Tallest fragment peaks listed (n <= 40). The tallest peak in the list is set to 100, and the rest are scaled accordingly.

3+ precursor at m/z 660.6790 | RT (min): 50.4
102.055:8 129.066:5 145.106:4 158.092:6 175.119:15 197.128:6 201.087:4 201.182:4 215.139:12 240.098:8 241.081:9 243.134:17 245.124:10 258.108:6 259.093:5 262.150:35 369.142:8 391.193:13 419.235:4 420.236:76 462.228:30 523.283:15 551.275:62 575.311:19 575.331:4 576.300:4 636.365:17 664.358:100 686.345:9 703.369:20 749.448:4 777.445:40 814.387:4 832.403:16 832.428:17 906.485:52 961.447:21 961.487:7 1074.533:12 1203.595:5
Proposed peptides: {"[iTRAQ8plex]-DMLLELEEQLAESR": "99%"}
Theoretical neutral mass: 1979.0188 Da
Share of listed intensity explained: 91%
From protein: LRR binding FLII interacting protein 1 (LRRFIP1, A0ABI7WZS2)
Species: Felis catus
Precursor neutral mass: 1979.015 Da
Peak assignments:
imm. E 102.055
y1-NH3 158.092
y1 175.119
int. AE 201.087
int. LE-CO 215.139
int. EQ-H2O 240.098
int. EE-H2O 241.081
int. LE 243.134
y2-NH3 245.124
int. EQ 258.108
int. EE 259.093
y2 262.150
y3 391.193
b1 420.236
y4 462.228
a2 523.283
b2 551.275
y5 575.311
a3 636.365
b3 664.358
y6-NH3 686.345
y6 703.369
a4 749.448
b4 777.445
y7-H2O 814.387
y7 832.403
b5 906.485
y8 961.447
y9 1074.533
y10 1203.595

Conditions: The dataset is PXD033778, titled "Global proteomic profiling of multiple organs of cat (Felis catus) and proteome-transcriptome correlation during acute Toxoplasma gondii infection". Species sampled: Felis catus. Sample conditions: time: 7 days post-infection. Cleaved with trypsin. MS used: TripleTOF 5600.